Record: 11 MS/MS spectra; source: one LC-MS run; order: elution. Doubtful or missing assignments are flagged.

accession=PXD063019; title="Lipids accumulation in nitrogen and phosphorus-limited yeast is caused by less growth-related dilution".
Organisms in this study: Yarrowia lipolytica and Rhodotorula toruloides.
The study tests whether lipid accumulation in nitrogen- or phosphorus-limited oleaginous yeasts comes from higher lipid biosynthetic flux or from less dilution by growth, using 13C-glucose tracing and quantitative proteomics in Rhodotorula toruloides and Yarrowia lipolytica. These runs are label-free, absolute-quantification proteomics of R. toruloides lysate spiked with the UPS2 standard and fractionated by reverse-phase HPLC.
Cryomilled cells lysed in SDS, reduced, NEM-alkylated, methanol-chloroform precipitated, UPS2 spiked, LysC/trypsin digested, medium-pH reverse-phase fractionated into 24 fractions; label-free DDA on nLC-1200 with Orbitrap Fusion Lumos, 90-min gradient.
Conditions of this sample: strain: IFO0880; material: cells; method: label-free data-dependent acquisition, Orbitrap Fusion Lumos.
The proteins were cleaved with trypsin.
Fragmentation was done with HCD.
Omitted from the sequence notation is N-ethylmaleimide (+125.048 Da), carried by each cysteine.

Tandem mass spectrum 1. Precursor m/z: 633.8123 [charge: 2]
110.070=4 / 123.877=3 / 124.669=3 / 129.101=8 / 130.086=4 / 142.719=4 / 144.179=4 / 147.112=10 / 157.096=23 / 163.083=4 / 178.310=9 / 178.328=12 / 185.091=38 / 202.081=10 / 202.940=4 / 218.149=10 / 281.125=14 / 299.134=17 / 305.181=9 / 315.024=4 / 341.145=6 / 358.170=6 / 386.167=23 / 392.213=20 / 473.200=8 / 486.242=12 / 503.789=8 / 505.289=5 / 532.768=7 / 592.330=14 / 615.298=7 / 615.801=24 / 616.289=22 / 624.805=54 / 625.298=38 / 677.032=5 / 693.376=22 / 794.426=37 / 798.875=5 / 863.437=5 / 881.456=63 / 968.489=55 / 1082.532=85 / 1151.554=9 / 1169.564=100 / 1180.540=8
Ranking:
- PSNSSTTSLSSAK (confidence 99%)
Error: +0.1 ppm; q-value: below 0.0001; Precursor neutral mass: 1265.610 Da
Identified fragments:
1169.564: y12
1082.532: y11
881.456: y9
968.489: y10
624.805: prec-H2O²⁺
185.091: b2
625.298: prec-NH3²⁺
794.426: y8
386.167: b4
157.096: a2
693.376: y7
392.213: y4
299.134: b3
281.125: b3-H2O
592.330: y6
218.149: y2
202.081: internal SN
147.112: y1
305.181: y3
1151.554: y12-H2O
473.200: b5
129.101: y1-H2O
532.768: y11-H2O²⁺
358.170: a4
863.437: y9-H2O
130.086: y1-NH3

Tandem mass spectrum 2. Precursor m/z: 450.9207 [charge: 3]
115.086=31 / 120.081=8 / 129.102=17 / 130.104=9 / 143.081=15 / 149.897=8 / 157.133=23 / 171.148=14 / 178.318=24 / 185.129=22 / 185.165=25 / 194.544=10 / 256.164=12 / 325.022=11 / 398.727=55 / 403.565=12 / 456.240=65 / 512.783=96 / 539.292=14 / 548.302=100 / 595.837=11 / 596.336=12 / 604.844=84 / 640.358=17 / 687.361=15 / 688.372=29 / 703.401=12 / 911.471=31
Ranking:
- AALALN(+0.98)NHELRK (confidence 90%)
- AALALNN(+0.98)HELRK (confidence 10%)
The peaks do not settle the modification site.
Error: -0.9 ppm; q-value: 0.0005; Precursor neutral mass: 1349.740 Da
Identified fragments, assuming the first:
548.302: y9²⁺
512.783: y8²⁺
604.844: y10²⁺
456.240: y7²⁺
398.727: y6²⁺
911.471: y7
115.086: a2
157.133: internal AL-CO
185.129: internal AL
640.358: y11²⁺
129.102: y1-H2O
143.081: b2
539.292: y9-H2O²⁺
256.164: b3
596.336: y10-NH3²⁺
403.565: y10³⁺
595.837: y10-H2O²⁺

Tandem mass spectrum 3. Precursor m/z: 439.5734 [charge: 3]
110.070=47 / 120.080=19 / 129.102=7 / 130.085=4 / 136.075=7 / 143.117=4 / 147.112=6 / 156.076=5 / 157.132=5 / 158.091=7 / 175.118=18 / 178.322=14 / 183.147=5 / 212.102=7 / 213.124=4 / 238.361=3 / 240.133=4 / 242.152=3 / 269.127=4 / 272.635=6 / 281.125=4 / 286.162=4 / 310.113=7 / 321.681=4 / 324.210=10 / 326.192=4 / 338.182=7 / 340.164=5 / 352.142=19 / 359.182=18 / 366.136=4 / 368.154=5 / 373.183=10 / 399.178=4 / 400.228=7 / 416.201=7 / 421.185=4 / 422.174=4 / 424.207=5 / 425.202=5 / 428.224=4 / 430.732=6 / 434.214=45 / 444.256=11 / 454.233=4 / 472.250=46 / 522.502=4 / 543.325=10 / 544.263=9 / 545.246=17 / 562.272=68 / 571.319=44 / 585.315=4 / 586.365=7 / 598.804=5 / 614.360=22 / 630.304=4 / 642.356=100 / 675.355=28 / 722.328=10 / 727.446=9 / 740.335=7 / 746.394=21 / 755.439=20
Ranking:
- RDTVVAIQGW(+15.99)R (confidence 75%)
Precursor neutral mass: 1315.698 Da
Identified fragments:
642.356: b6
562.272: y4
472.250: b4
434.214: y3
571.319: b5
675.355: y5
614.360: a6
746.394: y6
755.439: b7
359.182: y2-H2O
175.118: y1
545.246: y4-NH3
444.256: a4
543.325: a5
373.183: b3
544.263: y4-H2O
727.446: a7
338.182: y5²⁺
158.091: y1-NH3
416.201: y3-H2O
286.162: b5²⁺
321.681: b6²⁺
242.152: internal IQ

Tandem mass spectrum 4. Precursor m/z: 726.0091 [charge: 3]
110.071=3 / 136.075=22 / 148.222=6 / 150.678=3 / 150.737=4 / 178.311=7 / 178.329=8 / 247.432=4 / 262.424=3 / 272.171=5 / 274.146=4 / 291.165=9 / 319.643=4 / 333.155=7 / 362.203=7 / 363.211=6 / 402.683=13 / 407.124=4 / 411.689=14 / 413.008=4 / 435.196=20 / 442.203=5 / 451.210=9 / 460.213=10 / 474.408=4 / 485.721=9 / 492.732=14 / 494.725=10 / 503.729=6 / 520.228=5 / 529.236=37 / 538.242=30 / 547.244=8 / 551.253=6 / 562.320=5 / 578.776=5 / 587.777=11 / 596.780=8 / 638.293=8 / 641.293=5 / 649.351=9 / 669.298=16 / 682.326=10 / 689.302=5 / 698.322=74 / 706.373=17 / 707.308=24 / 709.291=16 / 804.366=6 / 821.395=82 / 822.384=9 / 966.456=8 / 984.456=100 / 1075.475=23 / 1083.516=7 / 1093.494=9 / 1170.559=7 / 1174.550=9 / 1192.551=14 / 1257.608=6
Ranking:
- SPASHASSPPSSVYN(+0.98)GSSLAGSK (confidence 99%)
Error: -1.2 ppm; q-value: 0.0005; Precursor neutral mass: 2175.005 Da
Identified fragments:
984.456: y10
821.395: y9
538.242: b12-H2O²⁺
707.308: b8-H2O
1075.475: b12-H2O
136.075: immonium Y
706.373: y8
669.298: b14-H2O²⁺
1192.551: b13
492.732: y10²⁺
411.689: b9²⁺
402.683: b9-H2O²⁺
587.777: b13-H2O²⁺
460.213: b10²⁺
494.725: b11-H2O²⁺
649.351: y7
291.165: y3
451.210: b10-H2O²⁺
1093.494: b12
1174.550: b13-H2O
822.384: b9
547.244: b12²⁺
638.293: b7
596.780: b13²⁺
966.456: y10-H2O
362.203: y4
1170.559: y12
1083.516: y11
1257.608: y13
503.729: b11²⁺
551.253: b6
804.366: b9-H2O
562.320: y6
319.643: b7²⁺
110.071: immonium H

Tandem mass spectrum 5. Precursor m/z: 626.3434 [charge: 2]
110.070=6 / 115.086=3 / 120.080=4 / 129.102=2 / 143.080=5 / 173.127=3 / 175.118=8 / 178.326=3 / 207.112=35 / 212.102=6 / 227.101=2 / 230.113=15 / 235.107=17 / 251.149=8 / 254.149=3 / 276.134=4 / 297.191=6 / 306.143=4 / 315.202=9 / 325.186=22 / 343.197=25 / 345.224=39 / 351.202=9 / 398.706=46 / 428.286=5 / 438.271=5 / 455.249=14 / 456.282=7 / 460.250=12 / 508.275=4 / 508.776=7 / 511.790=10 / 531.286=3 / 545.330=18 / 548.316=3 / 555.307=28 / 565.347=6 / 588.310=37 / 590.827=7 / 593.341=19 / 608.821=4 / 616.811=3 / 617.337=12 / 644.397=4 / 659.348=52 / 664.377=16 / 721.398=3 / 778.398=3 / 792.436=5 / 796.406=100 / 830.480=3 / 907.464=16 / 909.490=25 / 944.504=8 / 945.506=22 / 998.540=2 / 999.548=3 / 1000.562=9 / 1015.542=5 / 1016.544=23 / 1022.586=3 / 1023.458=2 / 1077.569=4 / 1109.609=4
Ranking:
- AASLIHAGADGLR (confidence 99%)
Error: -0.7 ppm; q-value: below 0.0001; Precursor neutral mass: 1250.672 Da; Specificity: one end was not made by the enzyme
Identified fragments:
796.406: y8
659.348: y7
398.706: y8²⁺
345.224: y3
588.310: y6
555.307: y11²⁺
343.197: b4
909.490: y9
325.186: b4-H2O
593.341: b6
907.464: b10
664.377: b7
230.113: b3
455.249: y9²⁺
617.337: prec-H2O²⁺
460.250: y4
511.790: y10²⁺
315.202: a4
175.118: y1
251.149: internal IH
456.282: b5
590.827: y12²⁺
212.102: b3-H2O
110.070: immonium H
565.347: a6
428.286: a5
438.271: b5-H2O
792.436: b9
143.080: b2
1109.609: y11
1077.569: b12
531.286: y5
721.398: b8
778.398: y8-H2O
115.086: a2

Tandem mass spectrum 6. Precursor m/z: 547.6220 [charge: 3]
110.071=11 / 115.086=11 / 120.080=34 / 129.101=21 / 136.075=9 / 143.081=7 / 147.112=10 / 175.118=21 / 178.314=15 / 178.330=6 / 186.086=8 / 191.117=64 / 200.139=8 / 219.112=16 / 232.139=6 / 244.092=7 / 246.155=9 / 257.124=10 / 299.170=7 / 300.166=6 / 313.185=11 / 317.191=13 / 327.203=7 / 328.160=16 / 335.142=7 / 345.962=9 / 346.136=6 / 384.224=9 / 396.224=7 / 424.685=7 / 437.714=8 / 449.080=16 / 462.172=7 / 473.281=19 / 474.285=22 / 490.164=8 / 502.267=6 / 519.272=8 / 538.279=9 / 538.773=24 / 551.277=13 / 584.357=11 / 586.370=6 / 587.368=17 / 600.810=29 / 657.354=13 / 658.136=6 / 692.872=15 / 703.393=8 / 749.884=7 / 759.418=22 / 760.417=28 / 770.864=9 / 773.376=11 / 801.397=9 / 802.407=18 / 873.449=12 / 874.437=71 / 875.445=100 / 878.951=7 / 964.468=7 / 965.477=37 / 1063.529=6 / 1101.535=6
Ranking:
- AANAIVNLTGTM(+15.99)VHGR (confidence 85%)
- AANAIVNLTGTMVH(+15.99)GR (confidence 10%)
The peaks do not settle the modification site.
Error: -1.4 ppm; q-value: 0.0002; Precursor neutral mass: 1639.844 Da; Specificity: one end was not made by the enzyme
Identified fragments, assuming the first:
874.437: y8
600.810: y11²⁺
175.118: y1
328.160: b4
692.872: y13²⁺
657.354: y12²⁺
551.277: y10²⁺
110.071: immonium H
773.376: y7
115.086: a2
257.124: b3
437.714: y8²⁺
143.081: b2
299.170: internal NAI
749.884: y14²⁺
327.203: internal IVN
300.166: a4
232.139: y2
1101.535: y10

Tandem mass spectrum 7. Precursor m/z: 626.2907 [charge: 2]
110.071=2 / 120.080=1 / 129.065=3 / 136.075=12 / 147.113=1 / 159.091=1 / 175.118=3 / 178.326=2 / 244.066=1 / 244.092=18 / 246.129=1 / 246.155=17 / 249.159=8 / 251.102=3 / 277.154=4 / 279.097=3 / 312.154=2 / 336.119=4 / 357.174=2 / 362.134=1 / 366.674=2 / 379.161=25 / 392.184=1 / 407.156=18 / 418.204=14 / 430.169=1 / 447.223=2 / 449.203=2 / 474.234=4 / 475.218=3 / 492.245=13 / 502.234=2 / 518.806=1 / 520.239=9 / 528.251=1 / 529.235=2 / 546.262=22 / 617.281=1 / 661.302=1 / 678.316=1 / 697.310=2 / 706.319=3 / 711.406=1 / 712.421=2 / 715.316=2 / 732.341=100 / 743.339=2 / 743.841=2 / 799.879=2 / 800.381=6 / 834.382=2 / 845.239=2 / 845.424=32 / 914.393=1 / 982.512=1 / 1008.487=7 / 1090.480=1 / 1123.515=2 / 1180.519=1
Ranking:
- AGDYIWQGDAR (confidence 99%)
Error: -0.9 ppm; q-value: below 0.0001; Precursor neutral mass: 1250.567 Da; Specificity: one end was not made by the enzyme
Identified fragments:
732.341: y6
845.424: y7
379.161: a4
546.262: y5
244.092: b3
407.156: b4
246.155: y2
418.204: y4
492.245: a5
136.075: immonium Y
520.239: b5
249.159: internal YI-CO
1008.487: y8
277.154: internal YI
336.119: internal GDY
175.118: y1
706.319: b6
279.097: internal DY
251.102: internal DY-CO
129.065: b2
529.235: y5-NH3
366.674: y6²⁺
834.382: b7
449.203: internal GDYI
1123.515: y9
715.316: y6-NH3
159.091: immonium W
617.281: prec-H2O²⁺
392.184: internal DYI
528.251: y5-H2O

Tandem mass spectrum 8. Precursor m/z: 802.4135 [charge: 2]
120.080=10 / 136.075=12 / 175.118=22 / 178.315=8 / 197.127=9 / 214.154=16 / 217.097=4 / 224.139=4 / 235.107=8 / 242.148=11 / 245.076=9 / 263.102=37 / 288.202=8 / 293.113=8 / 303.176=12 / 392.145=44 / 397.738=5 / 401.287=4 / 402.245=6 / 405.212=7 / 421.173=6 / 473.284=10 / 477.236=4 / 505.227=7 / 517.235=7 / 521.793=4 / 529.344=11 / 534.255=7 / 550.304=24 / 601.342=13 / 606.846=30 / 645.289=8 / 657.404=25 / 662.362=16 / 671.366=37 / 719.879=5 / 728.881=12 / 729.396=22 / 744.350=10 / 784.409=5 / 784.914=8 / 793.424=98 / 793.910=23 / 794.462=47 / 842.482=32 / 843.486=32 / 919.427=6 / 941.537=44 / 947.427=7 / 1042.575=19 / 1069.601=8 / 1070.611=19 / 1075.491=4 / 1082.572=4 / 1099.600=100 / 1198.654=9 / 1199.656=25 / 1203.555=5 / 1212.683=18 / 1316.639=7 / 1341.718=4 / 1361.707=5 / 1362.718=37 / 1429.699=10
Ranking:
- FDEIGTFHQQILR (confidence 99%)
Error: -1.9 ppm; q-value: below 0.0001; Precursor neutral mass: 1602.812 Da; Specificity: one end was not made by the enzyme
Identified fragments:
1099.600: y9
794.462: y6
941.537: y7
392.145: b3
671.366: y11²⁺
263.102: b2
606.846: y10²⁺
657.404: y5
550.304: y9²⁺
793.910: prec-NH3²⁺
175.118: y1
1042.575: y8
1212.683: y10
214.154: internal QI-CO
662.362: y11-H2O²⁺
728.881: y12²⁺
529.344: y4
242.148: internal QI
120.080: immonium F
1429.699: b12
245.076: internal DE
645.289: b6-H2O
288.202: y2
235.107: a2
947.427: b8
505.227: b4
1316.639: b11
919.427: a8
1203.555: b10
397.738: y6²⁺
719.879: y12-H2O²⁺
477.236: a4
1075.491: b9
521.793: y8²⁺
1341.718: y11
401.287: y3
1082.572: y9-NH3

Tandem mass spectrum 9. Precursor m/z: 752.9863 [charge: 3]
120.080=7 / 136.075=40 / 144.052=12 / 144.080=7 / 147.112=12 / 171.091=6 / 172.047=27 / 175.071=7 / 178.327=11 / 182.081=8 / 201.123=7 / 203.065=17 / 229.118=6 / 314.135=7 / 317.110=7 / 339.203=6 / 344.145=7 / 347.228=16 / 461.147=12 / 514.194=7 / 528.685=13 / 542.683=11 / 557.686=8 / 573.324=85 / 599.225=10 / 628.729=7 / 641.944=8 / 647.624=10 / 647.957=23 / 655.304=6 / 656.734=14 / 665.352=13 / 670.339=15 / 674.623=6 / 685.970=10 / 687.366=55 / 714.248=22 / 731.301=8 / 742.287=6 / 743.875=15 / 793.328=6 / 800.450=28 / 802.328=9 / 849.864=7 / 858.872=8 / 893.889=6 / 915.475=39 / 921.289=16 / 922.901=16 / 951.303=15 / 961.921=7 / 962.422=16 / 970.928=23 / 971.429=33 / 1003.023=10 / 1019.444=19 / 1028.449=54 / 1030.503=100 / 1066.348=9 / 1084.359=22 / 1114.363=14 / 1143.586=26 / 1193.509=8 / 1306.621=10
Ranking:
- SDNPGALGDAYLDDLNPESLK and an iron(III) ion in place of three protons (+52.911 Da), position not fixed by the fragments (confidence 90%)
Precursor neutral mass: 2255.937 Da
Identified fragments:
1030.503: y9
573.324: y5
687.366: y6
136.075: immonium Y
915.475: y8
971.429: y18²⁺ isotope
800.450: y7
1143.586: y10
647.957: y18³⁺ isotope
970.928: y18²⁺
203.065: b2
347.228: y3
962.422: y18-H2O²⁺ isotope
670.339: y6-NH3
951.303: b10
1114.363: b11
147.112: y1
647.624: y18³⁺
317.110: b3
314.135: internal PES
344.145: internal LDD
961.921: y18-H2O²⁺
201.123: internal SL
175.071: a2
849.864: y15-NH3²⁺
229.118: internal LD
893.889: y16²⁺
339.203: internal PGAL
655.304: b7

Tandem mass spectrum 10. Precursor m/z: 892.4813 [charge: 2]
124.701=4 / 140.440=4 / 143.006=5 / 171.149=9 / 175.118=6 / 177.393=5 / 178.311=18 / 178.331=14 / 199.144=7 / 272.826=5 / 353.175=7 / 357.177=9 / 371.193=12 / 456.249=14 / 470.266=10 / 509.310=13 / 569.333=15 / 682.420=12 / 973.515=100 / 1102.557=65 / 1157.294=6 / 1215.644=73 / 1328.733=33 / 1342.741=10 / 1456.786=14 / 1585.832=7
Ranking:
- VVEGALIEPAVW(+31.99)DVVR (confidence 35%)
Precursor neutral mass: 1782.948 Da
Identified fragments:
973.515: y8
1215.644: y10
1102.557: y9
1328.733: y11
569.333: b6
456.249: b5
1456.786: y13
682.420: b7
371.193: internal EGAL
357.177: internal VEGA
171.149: a2
199.144: b2
1585.832: y14
175.118: y1

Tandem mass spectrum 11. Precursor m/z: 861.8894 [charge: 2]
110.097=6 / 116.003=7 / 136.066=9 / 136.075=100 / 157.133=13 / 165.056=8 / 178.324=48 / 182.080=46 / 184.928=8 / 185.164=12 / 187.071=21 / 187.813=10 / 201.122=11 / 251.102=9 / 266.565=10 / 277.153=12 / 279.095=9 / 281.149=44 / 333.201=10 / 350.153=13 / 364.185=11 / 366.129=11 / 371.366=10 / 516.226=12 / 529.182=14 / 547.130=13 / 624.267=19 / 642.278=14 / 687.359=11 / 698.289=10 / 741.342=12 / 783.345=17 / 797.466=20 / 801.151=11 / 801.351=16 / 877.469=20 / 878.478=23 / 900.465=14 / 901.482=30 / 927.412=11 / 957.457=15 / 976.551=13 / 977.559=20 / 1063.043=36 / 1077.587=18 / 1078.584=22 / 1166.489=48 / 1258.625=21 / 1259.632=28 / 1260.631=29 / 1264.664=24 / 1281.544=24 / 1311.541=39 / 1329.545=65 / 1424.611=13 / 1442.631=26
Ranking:
- GEVDGTEISYDYLVY (confidence 90%)
Error: -1.7 ppm; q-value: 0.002; Precursor neutral mass: 1721.764 Da; Specificity: one end was not made by the enzyme
Identified fragments:
136.075: immonium Y
1329.545: b12
1166.489: b11
182.080: y1
281.149: y2
1311.541: b12-H2O
1442.631: b13
187.071: b2
783.345: b8-H2O
801.351: b8
1424.611: b13-H2O
364.185: internal ISY
366.129: internal SYD